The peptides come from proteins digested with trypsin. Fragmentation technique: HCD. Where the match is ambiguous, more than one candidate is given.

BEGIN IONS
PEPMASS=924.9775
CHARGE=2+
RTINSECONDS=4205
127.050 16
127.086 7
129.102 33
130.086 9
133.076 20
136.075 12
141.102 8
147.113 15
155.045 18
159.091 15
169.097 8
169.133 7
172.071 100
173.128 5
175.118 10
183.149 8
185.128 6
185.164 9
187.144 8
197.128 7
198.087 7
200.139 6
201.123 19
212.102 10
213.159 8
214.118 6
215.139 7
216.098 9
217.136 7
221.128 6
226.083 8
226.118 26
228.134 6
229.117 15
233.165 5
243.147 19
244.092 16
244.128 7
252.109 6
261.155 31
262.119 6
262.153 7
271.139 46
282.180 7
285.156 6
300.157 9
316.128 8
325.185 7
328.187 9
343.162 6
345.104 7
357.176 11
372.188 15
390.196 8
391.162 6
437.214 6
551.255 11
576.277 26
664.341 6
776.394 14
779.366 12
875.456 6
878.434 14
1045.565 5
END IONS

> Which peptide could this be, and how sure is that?
GNVVTFNELVSIWENK
Estimated probability: 99%

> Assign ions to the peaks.
147.11 y1, 261.16 y2, 390.20 y3, 576.28 y4, 776.39 y6, 875.46 y7, 172.07 b2, 271.14 b3, 129.10 y1-H2O, 130.09 y1-NH3, 244.13 y2-NH3, 372.19 y3-H2O, 155.05 b2-NH3, 243.15 a3, 173.13 int(VT-CO), 185.16 int(LV-CO), 201.12 int(VT), 213.16 int(LV), 214.12 int(NV), 216.10 int(NE-CO), 226.08 int(NE-H2O), 244.09 int(NE), 262.12 int(FN), 316.13 int(WE), 357.18 int(NEL), 391.16 int(FNE), 159.09 immonium W

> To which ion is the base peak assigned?
The peak at m/z 172.071 belongs to b2, i.e. the first 2 residues (GN), charge 1+.